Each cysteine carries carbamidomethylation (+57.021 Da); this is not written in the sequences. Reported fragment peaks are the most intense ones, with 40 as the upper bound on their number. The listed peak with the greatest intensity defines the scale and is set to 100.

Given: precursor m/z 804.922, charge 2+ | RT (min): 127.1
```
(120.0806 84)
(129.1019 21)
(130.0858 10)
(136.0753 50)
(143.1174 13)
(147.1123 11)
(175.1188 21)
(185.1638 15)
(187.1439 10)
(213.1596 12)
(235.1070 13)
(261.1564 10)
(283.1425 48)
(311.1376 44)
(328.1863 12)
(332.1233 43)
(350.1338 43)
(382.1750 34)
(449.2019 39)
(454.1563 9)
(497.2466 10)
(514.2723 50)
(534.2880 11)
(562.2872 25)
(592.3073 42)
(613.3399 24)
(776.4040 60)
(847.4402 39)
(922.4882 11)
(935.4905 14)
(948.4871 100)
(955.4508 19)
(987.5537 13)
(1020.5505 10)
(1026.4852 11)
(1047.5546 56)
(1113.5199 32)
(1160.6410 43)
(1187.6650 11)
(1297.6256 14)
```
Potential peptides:
  DSFVLVTAYVPNAGR (99%)
Mods: none
Calculated mass: 1607.8308 Da
Intensity explained: 65%
Bonds covered: 9 of 14
Protein: DNA repair nuclease/redox regulator APEX1 (APEX1, P27695)
Residues: 163-177
Taxon: Homo sapiens
Labelled peaks:
y1	175.1188
y5	514.2723
y6	613.3399
y7	776.4040
y8	847.4402
y9	948.4871
y10	1047.5546
y11	1160.6410
b3	350.1338
b4	449.2019
b5	562.2872
y5-NH3	497.2466
b3-H2O	332.1233
a5	534.2880
int VL-CO	185.1638
int VL	213.1596
int SF	235.1070
Imm-F	120.0806
Imm-Y	136.0753

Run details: The sample derives from Homo sapiens. Recorded for this sample: material: colon mucosal biopsy (sigmoid colon); clinical group: healthy; treatment: RNAlater; time: 0 min before stabilization; method: label-free nanoLC-MS/MS, Q Exactive Plus, positive HCD. Fragmentation | HCD.